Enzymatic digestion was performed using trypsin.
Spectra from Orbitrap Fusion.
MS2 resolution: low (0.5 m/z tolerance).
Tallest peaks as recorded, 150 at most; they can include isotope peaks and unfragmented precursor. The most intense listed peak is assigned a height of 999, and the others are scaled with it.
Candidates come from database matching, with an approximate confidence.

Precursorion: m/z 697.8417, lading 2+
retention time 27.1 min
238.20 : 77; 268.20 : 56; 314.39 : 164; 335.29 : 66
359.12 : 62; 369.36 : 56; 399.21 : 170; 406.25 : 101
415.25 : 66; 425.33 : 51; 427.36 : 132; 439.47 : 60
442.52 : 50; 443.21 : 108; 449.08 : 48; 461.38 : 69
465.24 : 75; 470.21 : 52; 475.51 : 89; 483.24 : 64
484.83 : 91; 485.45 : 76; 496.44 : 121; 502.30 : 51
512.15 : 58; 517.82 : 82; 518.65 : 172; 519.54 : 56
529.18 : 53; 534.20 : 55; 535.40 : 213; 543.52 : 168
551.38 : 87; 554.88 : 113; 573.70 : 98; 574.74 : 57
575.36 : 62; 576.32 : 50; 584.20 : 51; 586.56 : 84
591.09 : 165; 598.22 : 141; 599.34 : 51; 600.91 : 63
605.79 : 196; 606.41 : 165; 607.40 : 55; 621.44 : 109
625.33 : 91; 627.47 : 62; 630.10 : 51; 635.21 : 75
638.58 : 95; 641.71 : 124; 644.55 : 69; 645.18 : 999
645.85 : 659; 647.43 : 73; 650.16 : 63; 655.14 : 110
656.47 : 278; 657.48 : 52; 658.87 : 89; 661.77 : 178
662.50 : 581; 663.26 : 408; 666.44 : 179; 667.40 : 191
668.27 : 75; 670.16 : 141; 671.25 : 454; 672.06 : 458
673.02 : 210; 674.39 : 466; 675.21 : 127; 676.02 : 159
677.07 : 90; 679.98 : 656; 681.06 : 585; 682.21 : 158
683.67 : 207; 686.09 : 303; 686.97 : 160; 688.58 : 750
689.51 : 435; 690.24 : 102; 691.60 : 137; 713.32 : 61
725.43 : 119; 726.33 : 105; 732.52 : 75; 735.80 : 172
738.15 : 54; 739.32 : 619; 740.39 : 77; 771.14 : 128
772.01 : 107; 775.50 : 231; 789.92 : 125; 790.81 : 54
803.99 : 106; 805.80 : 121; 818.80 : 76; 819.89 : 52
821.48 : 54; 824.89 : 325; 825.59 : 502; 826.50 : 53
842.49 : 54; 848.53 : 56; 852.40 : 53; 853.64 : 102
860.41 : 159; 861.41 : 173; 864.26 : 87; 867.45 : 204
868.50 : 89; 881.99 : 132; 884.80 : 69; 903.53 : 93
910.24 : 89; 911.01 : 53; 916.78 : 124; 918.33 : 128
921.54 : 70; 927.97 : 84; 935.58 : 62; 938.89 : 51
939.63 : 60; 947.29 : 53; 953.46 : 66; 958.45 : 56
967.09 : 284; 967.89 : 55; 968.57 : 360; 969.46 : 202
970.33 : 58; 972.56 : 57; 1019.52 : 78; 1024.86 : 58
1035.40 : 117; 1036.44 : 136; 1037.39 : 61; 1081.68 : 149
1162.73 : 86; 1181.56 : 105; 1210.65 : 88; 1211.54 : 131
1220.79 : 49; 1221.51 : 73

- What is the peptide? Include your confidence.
  IAEITQGFEAC[+57.0215]R
P(correct): 0.99

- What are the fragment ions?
  335.29 y2 +C[+57.0215]R, 406.25 y3 +A, 535.40 y4 +E, 739.32 y6 +GF, 867.45 y7 +Q, 968.57 y8 +T, 484.83 y8(2+), 1081.68 y9 +I, 1210.65 y10 +E, 314.39 b3 +IAE, 427.36 b4 +I, 656.47 b6 +TQ, 1220.79 b11, 842.49 b8-H2O, 972.56 b9-NH3, 688.58 p-H2O(2+), 657.48 b6+i, 740.39 y6+i, 868.50 y7+i, 969.46 y8+i

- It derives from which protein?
  Metalloregulator ArsR/SmtB family transcription factor (PTZ04_00525, A0ABT5ULE7), residues 9 to 20; it is shared, with other genes numbering 2.

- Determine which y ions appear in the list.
  y2, y3, y4, y6, y7, y8, y9 and y10.

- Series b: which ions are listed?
  b3, b4, b6 and b11.

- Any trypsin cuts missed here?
  None present.